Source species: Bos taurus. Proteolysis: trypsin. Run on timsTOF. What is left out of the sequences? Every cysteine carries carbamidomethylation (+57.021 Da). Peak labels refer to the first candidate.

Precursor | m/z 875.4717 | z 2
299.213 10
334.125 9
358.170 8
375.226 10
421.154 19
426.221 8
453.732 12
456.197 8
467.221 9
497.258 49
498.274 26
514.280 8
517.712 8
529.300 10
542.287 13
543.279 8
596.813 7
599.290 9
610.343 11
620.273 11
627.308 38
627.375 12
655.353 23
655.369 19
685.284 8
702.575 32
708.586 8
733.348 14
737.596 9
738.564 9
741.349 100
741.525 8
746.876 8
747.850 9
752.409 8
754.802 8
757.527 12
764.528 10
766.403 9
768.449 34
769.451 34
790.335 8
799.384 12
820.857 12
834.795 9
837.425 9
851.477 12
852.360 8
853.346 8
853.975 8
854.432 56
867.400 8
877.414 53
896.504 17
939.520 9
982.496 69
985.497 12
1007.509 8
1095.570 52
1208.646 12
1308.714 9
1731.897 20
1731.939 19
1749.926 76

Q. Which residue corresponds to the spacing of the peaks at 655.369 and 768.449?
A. Subtraction gives 113.080, which matches the residue mass of leucine or isoleucine (L/I) (113.084).

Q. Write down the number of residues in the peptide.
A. Peptide length = 15 residues.

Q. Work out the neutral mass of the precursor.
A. The value is 1748.929 Da, the product of (m/z − 1.00728) and 2.

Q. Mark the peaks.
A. y4+ at 498.274; y5+ +E at 627.308; y6+ +N at 741.349; y7+ +L at 854.432; y8+ +Q at 982.496; y9+ +L at 1095.570; y10+ +L at 1208.646; b5+ at 542.287; b6+ +L at 655.369; b7+ +L at 768.449; b8+ +Q at 896.504; y7-NH3+ at 837.425; precursor+ at 1749.926; b7+ isotope at 769.451

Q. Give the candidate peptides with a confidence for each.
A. LALDELLQLNEPEPR [99%]